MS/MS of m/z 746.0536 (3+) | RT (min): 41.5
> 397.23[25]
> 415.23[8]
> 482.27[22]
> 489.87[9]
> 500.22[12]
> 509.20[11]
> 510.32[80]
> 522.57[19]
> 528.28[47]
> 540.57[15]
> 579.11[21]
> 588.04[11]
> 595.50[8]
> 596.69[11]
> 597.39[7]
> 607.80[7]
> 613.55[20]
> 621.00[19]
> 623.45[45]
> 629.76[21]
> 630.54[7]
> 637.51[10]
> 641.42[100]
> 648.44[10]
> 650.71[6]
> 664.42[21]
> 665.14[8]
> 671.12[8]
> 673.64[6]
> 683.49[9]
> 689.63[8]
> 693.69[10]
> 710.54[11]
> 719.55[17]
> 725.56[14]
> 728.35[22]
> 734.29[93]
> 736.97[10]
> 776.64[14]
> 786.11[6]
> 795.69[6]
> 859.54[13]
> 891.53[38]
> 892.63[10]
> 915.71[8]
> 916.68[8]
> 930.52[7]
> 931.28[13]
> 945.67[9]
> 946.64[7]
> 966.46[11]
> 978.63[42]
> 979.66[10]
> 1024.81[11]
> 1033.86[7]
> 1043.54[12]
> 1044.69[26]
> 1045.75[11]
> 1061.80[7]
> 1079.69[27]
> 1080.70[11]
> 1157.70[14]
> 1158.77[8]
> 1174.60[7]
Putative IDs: {"AVIERFNN(+0.98)VLTSN(+0.98)GAEITGTK": "50%", "AVIERFN(+0.98)NVLTSN(+0.98)GAEITGTK": "35%", "AVIER(+0.98)FNNVLTSN(+0.98)GAEITGTK": "10%"}
Species: Bacillus subtilis | Precursor neutral mass: 2235.139 Da
Assigned peaks for the first candidate:
> 397.23[25] "unassigned"
> 415.23[8] "unassigned"
> 482.27[22] "unassigned"
> 489.87[9] "y10++"
> 500.22[12] "unassigned"
> 509.20[11] "unassigned"
> 510.32[80] "unassigned"
> 522.57[19] "unassigned"
> 528.28[47] "unassigned"
> 540.57[15] "y11++"
> 579.11[21] "unassigned"
> 588.04[11] "y12-H2O++"
> 595.50[8] "unassigned"
> 596.69[11] "unassigned"
> 597.39[7] "unassigned"
> 607.80[7] "unassigned"
> 613.55[20] "unassigned"
> 621.00[19] "b11-H2O++"
> 623.45[45] "unassigned"
> 629.76[21] "unassigned"
> 630.54[7] "unassigned"
> 637.51[10] "unassigned"
> 641.42[100] "unassigned"
> 648.44[10] "y6"
> 650.71[6] "unassigned"
> 664.42[21] "unassigned"
> 665.14[8] "unassigned"
> 671.12[8] "unassigned"
> 673.64[6] "b12++"
> 683.49[9] "unassigned"
> 689.63[8] "unassigned"
> 693.69[10] "unassigned"
> 710.54[11] "unassigned"
> 719.55[17] "y7"
> 725.56[14] "unassigned"
> 728.35[22] "unassigned"
> 734.29[93] "unassigned"
> 736.97[10] "unassigned"
> 776.64[14] "y8"
> 786.11[6] "b15-H2O++"
> 795.69[6] "unassigned"
> 859.54[13] "b16++"
> 891.53[38] "y9"
> 892.63[10] "y9 M+1"
> 915.71[8] "unassigned"
> 916.68[8] "unassigned"
> 930.52[7] "unassigned"
> 931.28[13] "unassigned"
> 945.67[9] "b8"
> 946.64[7] "unassigned"
> 966.46[11] "unassigned"
> 978.63[42] "y10"
> 979.66[10] "y10 M+1"
> 1024.81[11] "y19-H2O++"
> 1033.86[7] "y19++"
> 1043.54[12] "unassigned"
> 1044.69[26] "b9"
> 1045.75[11] "unassigned"
> 1061.80[7] "unassigned"
> 1079.69[27] "y11"
> 1080.70[11] "y11 M+1"
> 1157.70[14] "b10"
> 1158.77[8] "b10 M+1"
> 1174.60[7] "unassigned"

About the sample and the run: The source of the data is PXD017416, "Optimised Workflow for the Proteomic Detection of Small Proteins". The specimen is from Bacillus subtilis subsp. subtilis str. 168. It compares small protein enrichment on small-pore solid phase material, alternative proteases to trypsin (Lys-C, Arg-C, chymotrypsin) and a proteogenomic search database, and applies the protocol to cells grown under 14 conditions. Recorded for this sample: strain: 168 trp+; material: cells (intracellular proteins); extract: Lys-C digest; method: LTQ Orbitrap Elite, CID. The sample was digested using trypsin. Fragmentation: CID. Fragments were measured at unit resolution, so match them within 0.5 m/z.